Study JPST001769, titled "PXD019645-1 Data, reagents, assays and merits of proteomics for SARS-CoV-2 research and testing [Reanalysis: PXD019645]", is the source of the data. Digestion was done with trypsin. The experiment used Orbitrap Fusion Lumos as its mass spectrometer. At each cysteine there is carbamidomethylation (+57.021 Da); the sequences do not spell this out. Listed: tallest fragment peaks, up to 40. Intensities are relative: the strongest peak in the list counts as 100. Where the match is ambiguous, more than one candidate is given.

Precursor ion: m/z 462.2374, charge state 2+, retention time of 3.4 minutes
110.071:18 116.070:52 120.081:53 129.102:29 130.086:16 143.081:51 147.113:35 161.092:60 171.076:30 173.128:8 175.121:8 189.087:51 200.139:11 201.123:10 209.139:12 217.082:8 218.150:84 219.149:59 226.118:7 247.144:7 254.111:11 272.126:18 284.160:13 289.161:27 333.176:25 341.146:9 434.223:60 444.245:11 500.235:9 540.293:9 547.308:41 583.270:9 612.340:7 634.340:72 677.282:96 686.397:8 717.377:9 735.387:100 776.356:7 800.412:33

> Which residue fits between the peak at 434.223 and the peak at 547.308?
The gap is 113.085, which matches leucine or isoleucine (L/I), residue mass 113.084.

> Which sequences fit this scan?
STTSITDAK
Confidence: secure, 99%

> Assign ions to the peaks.
735.387 y7 | 218.150 y2 | 634.340 y6 | 434.223 y4 | 161.092 a2 | 189.087 b2 | 547.308 y5 | 147.113 y1 | 171.076 b2-H2O | 129.102 y1-H2O | 333.176 y3 | 272.126 b3-H2O | 130.086 y1-NH3 | 200.139 y2-H2O | 201.123 y2-NH3 | 717.377 y7-H2O | 217.082 internal-TD

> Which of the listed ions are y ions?
y1, y2, y3, y4, y5, y6 and y7.

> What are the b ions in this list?
b2.

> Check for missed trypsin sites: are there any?
Missed sites: 0.